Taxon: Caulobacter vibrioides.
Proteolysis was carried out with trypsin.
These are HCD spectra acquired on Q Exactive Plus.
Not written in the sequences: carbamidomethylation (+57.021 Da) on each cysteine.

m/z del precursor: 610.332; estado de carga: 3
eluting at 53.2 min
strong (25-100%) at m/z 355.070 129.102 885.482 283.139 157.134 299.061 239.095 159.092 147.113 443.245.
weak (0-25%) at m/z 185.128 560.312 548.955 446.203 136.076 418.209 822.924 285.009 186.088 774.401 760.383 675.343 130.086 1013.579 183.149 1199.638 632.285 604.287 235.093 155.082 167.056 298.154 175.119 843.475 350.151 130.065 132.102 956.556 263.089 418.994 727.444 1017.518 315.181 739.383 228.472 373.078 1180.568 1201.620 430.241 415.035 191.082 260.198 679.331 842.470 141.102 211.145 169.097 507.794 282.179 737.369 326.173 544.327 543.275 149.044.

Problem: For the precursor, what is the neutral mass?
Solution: 1827.974 Da, i.e. (m/z − 1.00728) × 3.

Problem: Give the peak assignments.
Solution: y1 +K (147.113); y2 +I (260.198); y5 +GGW (560.312); y6 +D (675.343); y8 +PL (885.482); y8^2+ (443.245); y9 +K (1013.579); y10 +W (1199.638); y13^2+ +GQY (774.401); y14^2+ +P (822.924); y14^3+ (548.955); b2 +LA (185.128); b3 +P (282.179); y1-18 (129.102); y1-17 (130.086); y12-17^2+ (737.369); a2 (157.134); internal PGQ (283.139); internal PLD (326.173); internal PGQY (446.203); internal PGQYW (632.285); Imm-Y (136.076); Imm-W (159.092)

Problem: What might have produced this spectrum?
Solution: LAPGQYWKPLDGGWIK
Assignment confidence: 99%
Competing matches: -